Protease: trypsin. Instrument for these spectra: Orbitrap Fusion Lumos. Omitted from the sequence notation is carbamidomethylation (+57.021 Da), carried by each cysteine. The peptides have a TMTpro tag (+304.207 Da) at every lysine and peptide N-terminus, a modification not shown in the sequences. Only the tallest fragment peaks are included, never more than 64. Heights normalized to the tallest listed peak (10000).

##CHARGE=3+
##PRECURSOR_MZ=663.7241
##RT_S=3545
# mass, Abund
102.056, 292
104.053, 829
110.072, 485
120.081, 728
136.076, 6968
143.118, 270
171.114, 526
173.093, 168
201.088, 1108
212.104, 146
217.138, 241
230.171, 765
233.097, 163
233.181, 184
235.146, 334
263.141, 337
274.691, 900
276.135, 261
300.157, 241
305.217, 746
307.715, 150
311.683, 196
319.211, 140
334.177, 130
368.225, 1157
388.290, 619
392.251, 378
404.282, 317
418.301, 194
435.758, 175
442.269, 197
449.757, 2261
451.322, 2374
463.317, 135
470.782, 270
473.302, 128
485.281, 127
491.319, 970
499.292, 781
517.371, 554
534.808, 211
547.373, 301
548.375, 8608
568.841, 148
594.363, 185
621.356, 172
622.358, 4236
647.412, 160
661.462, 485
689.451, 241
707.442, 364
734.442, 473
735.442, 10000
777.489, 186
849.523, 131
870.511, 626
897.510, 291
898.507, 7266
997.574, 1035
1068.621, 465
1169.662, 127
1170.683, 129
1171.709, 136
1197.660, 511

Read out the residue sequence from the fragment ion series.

The neutral mass of the precursor (m/z 663.7241, 3+) is 1988.150 Da.

y-ion ladder, read starting at the C-terminus, from H2O plus a proton (19.018):
y1 451.322: +432.304 = K(+304.21)
y2 548.375: +97.053 = P
y3 661.462: +113.087 = L/I
Gap from the last y ion to MH+: 1327.70 = an open gap

The b series goes from the N-terminus, and its starting value is a proton (1.007):
b1 392.251: +391.244 = S with the terminal +304.21
b2 491.319: +99.068 = V
b3 622.358: +131.039 = M
b4 735.442: +113.084 = L/I
b5 898.507: +163.065 = Y
b6 997.574: +99.067 = V
b7 1068.621: +71.047 = A
b8 1197.660: +129.039 = E

b 1197.660 plus y 661.462 differs from the neutral mass plus two protons by 131.04 = M

The matching peptide is SVMLYVAEMIPK; 1988.134 Da is its calculated mass. The steps do not tell L from I, so the letters chosen there are not shown by the ladders.

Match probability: 99%
Fragment annotation:
102.056 → immonium E
104.053 → immonium M
136.076 → immonium Y
143.118 → int. VA-CO
171.114 → int. VA
173.093 → int. AE-CO
201.088 → int. AE
235.146 → int. YV-CO
263.141 → int. YV
274.691 → y2++
300.157 → int. VAE
305.217 → intact tag
334.177 → int. YVA
392.251 → b1
451.322 → y1
463.317 → a2
473.302 → b2-H2O
491.319 → b2
548.375 → y2
594.363 → a3
622.358 → b3
661.462 → y3
735.442 → b4
870.511 → a5
898.507 → b5
997.574 → b6
1068.621 → b7
1169.662 → a8
1197.660 → b8